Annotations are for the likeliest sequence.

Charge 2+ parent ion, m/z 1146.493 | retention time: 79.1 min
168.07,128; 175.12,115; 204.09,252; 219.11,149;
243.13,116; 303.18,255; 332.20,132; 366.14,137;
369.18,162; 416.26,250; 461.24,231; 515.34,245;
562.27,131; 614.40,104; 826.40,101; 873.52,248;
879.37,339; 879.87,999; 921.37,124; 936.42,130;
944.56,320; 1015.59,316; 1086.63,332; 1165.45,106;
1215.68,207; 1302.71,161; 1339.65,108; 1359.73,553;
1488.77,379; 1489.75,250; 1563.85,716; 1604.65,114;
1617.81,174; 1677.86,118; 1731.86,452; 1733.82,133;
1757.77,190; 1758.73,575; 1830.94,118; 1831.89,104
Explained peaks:
y(1)	175.12
y(4)	562.27
y(7)	921.37
y(9)	1165.45
y(13)	1604.65
y(15)	1758.73
y(15)^2	879.87
b(4)-H2O	369.18
Possible peptides: {"DLTGFPGPLNDQ[+0.9840]DN[+0.9840]EDC[+57.0215]INR": "favoured"}
Precursor neutral mass: 2290.971 Da

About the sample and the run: The analysed material came from Homo sapiens. Proteins were cut into peptides with trypsin. The instrument was Q Exactive HF.